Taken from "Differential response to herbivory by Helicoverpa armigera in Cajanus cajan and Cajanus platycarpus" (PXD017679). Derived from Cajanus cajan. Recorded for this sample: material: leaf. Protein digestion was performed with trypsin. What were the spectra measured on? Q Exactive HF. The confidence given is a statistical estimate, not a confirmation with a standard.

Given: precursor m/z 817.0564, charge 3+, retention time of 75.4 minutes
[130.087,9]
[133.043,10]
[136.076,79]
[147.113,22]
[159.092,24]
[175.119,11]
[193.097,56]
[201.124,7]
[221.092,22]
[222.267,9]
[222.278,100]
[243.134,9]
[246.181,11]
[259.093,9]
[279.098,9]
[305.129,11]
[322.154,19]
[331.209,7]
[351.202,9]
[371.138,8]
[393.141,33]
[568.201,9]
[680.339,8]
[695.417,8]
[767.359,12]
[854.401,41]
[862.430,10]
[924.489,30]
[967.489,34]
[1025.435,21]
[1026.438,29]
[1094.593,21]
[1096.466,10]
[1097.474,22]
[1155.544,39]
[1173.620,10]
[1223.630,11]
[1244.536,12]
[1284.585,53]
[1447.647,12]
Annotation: y1+ +K (147.113), y2+ +V (246.181), y6+ (695.417), y8+ +ND (924.489), y10+ +GI (1094.593), y11+ +E (1223.630), y15++ (862.430), b2+ +GY (221.092), b9+ (1097.474), y1-NH3+ (130.087), a2+ (193.097), int(YND) (393.141), Imm-Y (136.076)
Leading candidate: GYNDYLIEEEEGINDHNVVVK - 90%
Mods: none
Elemental formula: C107H161N27O39
Precursor mass error: +1.2 ppm
Bond coverage: 9 of 20
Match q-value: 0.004
Taxon: Cajanus cajan
Neutral mass: 2448.147 Da
Order not fixed by the main ion series: G1-Y2, N3-L6, I7-E9, G12-I13, N14-D15, H16-V19